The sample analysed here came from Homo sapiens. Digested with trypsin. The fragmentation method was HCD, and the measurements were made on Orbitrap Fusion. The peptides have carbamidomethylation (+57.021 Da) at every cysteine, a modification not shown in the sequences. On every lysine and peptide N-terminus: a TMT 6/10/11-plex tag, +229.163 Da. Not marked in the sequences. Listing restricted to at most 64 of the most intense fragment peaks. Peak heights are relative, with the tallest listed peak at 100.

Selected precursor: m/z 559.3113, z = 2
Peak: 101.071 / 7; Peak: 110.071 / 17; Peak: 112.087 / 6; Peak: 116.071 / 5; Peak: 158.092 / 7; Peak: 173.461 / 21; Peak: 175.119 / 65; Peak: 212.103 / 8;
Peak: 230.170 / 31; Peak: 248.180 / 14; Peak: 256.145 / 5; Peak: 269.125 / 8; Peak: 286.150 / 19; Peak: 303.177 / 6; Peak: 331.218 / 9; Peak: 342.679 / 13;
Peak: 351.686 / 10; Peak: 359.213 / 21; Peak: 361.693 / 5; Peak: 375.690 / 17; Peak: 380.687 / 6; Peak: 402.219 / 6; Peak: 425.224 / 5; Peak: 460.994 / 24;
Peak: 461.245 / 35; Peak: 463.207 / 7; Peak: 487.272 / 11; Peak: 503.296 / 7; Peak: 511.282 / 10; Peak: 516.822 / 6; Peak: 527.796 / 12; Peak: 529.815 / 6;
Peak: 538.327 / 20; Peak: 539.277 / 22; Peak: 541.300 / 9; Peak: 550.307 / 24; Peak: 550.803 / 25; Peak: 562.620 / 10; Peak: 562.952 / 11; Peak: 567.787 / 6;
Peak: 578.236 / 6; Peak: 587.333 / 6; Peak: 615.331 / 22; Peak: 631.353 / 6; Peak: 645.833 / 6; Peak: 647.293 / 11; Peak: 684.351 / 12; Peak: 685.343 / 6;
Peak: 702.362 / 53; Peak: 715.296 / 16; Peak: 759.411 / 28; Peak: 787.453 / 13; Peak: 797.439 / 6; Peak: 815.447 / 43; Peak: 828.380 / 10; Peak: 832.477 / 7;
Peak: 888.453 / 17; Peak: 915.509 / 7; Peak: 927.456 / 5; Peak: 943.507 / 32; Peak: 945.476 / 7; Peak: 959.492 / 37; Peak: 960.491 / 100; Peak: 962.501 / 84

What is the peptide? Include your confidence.
EQQSLQR (0.99)

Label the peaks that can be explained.
| m/z | ion |
|---|---|
| 101.071 | imm. Q |
| 112.087 | imm. R-NH3 |
| 158.092 | y1-NH3 |
| 175.119 | y1 |
| 230.170 | cleaved tag |
| 286.150 | y2-NH3 |
| 303.177 | y2 |
| 331.218 | a1 |
| 359.213 | b1 |
| 487.272 | b2 |
| 503.296 | y4 |
| 550.307 | precursor-H2O 2+ |
| 550.803 | precursor-NH3 2+ |
| 587.333 | a3 |
| 615.331 | b3 |
| 631.353 | y5 |
| 684.351 | b4-H2O |
| 685.343 | b4-NH3 |
| 702.362 | b4 |
| 759.411 | y6 |
| 787.453 | a5 |
| 797.439 | b5-H2O |
| 815.447 | b5 |
| 915.509 | a6 |
| 943.507 | b6 |